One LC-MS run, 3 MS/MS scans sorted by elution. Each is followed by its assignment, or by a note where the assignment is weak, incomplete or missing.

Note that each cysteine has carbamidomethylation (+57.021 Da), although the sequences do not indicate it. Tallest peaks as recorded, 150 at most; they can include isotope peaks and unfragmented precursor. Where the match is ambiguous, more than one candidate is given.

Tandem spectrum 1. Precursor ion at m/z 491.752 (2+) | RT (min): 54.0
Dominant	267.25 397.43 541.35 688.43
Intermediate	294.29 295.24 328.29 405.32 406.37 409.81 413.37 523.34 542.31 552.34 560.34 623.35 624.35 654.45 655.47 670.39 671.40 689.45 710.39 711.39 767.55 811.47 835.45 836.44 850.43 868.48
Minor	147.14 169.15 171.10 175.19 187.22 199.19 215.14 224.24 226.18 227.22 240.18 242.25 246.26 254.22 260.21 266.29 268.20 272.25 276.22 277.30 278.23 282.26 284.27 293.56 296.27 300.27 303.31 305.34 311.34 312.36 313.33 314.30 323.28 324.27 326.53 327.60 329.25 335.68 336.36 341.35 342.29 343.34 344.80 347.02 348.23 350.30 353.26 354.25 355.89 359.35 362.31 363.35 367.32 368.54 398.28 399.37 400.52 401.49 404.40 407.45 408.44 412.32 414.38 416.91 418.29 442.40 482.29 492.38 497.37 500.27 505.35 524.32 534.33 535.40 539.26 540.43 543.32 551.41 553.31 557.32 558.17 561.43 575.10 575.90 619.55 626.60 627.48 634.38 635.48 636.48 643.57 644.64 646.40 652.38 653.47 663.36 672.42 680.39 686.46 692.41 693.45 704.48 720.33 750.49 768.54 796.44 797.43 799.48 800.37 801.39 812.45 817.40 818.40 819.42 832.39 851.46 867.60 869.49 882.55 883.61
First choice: no peptide assigned
Observed mass: 981.489 Da

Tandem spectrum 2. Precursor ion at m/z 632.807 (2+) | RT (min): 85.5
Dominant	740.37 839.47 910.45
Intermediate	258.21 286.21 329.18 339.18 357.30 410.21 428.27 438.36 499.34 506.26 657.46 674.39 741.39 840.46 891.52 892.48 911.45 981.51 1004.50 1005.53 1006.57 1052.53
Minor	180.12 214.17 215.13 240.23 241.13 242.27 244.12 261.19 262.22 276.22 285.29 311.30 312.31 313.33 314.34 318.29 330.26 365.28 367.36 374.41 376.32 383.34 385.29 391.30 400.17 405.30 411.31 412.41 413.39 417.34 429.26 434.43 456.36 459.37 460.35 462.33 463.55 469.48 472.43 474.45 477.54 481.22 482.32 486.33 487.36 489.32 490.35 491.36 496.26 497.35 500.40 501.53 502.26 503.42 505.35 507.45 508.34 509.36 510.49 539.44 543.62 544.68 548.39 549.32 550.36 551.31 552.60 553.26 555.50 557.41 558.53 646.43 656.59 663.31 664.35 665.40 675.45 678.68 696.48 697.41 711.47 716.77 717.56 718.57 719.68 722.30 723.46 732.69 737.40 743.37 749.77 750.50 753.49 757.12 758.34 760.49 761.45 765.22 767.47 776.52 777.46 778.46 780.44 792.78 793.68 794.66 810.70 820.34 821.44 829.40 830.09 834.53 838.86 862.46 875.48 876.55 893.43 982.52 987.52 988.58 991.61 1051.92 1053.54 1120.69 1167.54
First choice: IM(+15.99)IDLDGTENK
Reliability: 85%
Alternatives: something unlisted, 15%
Elemental formula: C52H89N13O21S; Protein: Enolase (eno, P0A6Q1); Organism: Escherichia coli; Observed mass: 1263.599 Da; Residues whose order the peaks leave open: I1-I3, G7-K11
Explained peaks:
374.41,b3+
489.32,b4+
548.39,y5+
663.31,y6+
776.52,y7+
891.52,y8+
1004.50,y9+ or b9+

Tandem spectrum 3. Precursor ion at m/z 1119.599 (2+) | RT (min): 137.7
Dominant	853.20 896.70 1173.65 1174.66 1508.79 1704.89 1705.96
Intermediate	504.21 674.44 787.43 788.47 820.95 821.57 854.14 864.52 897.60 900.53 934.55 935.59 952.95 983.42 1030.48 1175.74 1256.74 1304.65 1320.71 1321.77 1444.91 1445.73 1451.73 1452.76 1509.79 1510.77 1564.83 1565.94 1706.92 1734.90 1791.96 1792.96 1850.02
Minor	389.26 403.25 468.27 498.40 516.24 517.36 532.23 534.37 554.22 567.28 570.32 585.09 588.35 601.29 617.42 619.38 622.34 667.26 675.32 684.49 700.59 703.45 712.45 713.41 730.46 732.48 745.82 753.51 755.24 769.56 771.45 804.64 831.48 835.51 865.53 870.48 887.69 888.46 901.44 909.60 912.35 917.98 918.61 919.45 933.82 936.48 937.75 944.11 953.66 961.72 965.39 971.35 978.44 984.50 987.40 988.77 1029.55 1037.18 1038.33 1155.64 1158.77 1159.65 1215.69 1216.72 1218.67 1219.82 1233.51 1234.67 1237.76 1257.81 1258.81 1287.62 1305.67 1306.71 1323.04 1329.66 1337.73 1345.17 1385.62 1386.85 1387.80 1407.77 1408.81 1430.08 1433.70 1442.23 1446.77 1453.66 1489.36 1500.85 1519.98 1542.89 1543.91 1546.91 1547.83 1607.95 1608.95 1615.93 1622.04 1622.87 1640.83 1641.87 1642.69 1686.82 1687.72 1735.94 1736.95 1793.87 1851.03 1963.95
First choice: no reliable match
Observed mass: 2237.183 Da

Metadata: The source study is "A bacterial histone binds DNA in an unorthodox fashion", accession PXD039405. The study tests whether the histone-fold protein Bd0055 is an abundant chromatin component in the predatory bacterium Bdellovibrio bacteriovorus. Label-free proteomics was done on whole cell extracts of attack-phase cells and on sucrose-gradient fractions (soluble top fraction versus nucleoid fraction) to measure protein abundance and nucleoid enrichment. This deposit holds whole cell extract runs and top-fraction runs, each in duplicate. Experimental condition: organism: Bdellovibrio bacteriovorus; material: cells; extract: sucrose gradient top fraction (soluble cytosolic proteins); method: LTQ Orbitrap Velos, CID, 120 min stepped gradient. The proteins had been digested by trypsin. The fragmentation method was CID. Fragment tolerance: 0.5 m/z.